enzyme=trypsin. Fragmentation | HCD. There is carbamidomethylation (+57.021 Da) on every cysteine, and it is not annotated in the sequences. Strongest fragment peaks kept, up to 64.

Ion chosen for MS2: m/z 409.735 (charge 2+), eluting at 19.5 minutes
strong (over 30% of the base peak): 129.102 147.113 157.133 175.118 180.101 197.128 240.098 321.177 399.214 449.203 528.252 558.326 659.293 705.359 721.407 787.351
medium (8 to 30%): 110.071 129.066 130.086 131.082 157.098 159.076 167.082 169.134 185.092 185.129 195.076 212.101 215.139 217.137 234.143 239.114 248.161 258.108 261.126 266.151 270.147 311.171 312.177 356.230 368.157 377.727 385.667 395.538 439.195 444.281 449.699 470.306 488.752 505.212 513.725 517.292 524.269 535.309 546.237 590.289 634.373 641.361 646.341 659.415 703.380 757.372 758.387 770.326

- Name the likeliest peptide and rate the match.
  1. PSVTISSK (confident, 99%)

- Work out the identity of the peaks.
  129.102  y(1)-H2O
130.086  y(1)-NH3
147.113  y(1)
157.098  a(2)
167.082  b(2)-H2O
185.092  b(2)
234.143  y(2)
266.151  b(3)-H2O
321.177  y(3)
517.292  y(5)-H2O
535.309  y(5)
634.373  y(6)
721.407  y(7)

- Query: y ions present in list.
  y1, y2, y3, y5, y6 and y7.

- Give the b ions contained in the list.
  b2.